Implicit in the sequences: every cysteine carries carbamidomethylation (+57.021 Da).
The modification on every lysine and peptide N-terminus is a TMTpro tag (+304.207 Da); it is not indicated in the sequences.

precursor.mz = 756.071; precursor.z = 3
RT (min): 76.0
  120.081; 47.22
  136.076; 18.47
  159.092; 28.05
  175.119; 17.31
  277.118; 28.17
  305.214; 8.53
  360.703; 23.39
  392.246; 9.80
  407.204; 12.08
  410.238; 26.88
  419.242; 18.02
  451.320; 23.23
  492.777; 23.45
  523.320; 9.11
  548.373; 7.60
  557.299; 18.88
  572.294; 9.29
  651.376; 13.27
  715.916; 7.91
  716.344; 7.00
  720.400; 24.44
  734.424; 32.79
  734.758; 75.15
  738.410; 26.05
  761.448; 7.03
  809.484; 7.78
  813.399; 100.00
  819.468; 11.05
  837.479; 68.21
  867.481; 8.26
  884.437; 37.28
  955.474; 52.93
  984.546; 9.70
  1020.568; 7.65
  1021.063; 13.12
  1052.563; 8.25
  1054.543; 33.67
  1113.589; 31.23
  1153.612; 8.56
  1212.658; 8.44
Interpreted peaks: 175.119 is y1 | 572.294 is y4 | 716.344 is y6 | 813.399 is y7 | 407.204 is y7++ | 884.437 is y8 | 955.474 is y9 | 1054.543 is y10 | 1153.612 is y11 | 523.320 is b2 | 651.376 is b3 | 738.410 is b4 | 837.479 is b5 | 984.546 is b6 | 1113.589 is b7 | 1212.658 is b8 | 720.400 is b4-H2O | 819.468 is b5-H2O | 809.484 is a5 | 277.118 is int FE | 120.081 is imm(F) | 136.076 is imm(Y) | 305.214 is tag ion
Top hit: AFQSVFEVVAAPGSPYHR (confident, 99%)
Explained intensity: 63%

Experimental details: In terms of species, the sample is from Mus musculus. Recorded for this sample: extract: streptavidin-enriched biotinylated proteins; fraction: fraction 10. Proteins were proteolysed with trypsin. Frag. method: HCD.